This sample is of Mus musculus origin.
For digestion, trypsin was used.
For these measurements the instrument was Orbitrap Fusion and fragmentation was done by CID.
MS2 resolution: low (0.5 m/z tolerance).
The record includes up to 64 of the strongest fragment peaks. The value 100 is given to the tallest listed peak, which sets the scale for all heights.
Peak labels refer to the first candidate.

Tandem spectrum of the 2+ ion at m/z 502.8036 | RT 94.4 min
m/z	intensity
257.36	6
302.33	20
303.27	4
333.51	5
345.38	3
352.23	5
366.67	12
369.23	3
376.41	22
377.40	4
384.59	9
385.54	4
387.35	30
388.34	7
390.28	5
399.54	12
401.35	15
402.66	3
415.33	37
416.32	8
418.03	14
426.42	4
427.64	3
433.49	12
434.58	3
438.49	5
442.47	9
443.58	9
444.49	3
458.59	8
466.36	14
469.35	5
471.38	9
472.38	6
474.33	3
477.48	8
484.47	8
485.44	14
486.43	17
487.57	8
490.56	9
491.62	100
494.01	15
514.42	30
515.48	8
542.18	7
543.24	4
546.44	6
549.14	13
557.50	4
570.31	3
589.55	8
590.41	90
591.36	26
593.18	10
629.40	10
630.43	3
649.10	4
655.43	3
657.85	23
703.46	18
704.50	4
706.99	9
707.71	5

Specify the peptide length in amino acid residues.
7 residues in total.

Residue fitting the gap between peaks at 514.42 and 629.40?
Gap: 114.98 | Match: aspartate (D) | Residue mass: 115.03

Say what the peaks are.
[(376.41, "y1 +K(+229.16)"), (491.62, "y2 +D"), (590.41, "y3 +V"), (703.46, "y4 +I"), (418.03, "y5²⁺ +M"), (302.33, "b3 +LGM"), (415.33, "b4 +I"), (514.42, "b5 +V"), (629.40, "b6 +D"), (474.33, "y2-NH3"), (387.35, "a4"), (486.43, "a5"), (494.01, "precursor-H2O²⁺"), (377.40, "y1 iso1"), (416.32, "b4 iso1"), (515.48, "b5 iso1"), (591.36, "y3 iso1"), (630.43, "b6 iso1"), (704.50, "y4 iso1")]

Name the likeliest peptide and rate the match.
* LGMIVDK(+229.16) - fairly confident

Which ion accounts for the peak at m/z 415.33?
The m/z 415.33 peak is b4, meaning the first 4 residues (LGMI), charge 1+.